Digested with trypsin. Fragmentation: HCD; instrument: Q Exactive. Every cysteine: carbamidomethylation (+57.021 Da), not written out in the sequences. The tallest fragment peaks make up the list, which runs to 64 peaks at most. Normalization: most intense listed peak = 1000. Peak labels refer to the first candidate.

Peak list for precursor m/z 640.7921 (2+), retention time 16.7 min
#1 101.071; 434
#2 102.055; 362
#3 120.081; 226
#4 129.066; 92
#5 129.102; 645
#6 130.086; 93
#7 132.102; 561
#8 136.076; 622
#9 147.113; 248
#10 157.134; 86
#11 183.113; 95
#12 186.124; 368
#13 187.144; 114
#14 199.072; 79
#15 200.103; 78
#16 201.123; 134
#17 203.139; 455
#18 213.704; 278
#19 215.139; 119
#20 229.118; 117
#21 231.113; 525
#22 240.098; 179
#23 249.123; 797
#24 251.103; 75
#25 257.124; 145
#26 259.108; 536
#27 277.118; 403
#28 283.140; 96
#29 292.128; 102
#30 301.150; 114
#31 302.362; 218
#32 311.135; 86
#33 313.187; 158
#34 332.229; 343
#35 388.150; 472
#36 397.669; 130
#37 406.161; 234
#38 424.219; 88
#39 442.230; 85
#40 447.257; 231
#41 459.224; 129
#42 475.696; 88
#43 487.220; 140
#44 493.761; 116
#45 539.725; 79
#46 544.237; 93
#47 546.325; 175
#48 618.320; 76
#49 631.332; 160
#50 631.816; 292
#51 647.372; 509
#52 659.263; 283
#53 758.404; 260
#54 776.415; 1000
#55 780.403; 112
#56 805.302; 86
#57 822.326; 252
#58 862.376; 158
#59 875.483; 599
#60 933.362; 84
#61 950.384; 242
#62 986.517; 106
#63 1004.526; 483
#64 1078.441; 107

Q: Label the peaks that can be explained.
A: y1 = 132.102; y2 = 203.139; b2 = 186.124; b3 = 301.150; b5 = 544.237; b6 = 659.263; b7 = 822.326; b8 = 950.384; b8++ = 475.696; b9 = 1078.441; b9++ = 539.725; y3-H2O = 313.187; y4-NH3 = 442.230; b3-H2O = 283.140; b7-NH3 = 805.302; b8-NH3 = 933.362; imm Q = 101.071; imm E = 102.055; imm Y = 136.076

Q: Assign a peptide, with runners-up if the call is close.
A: GKDENDYQQAL, high, 99%

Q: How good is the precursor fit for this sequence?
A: A theoretical m/z of 640.7913 puts the error at +1.2 ppm.

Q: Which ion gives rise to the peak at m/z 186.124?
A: The identity of the m/z 186.124 peak is b2: the first 2 residues (GK), charge 1+.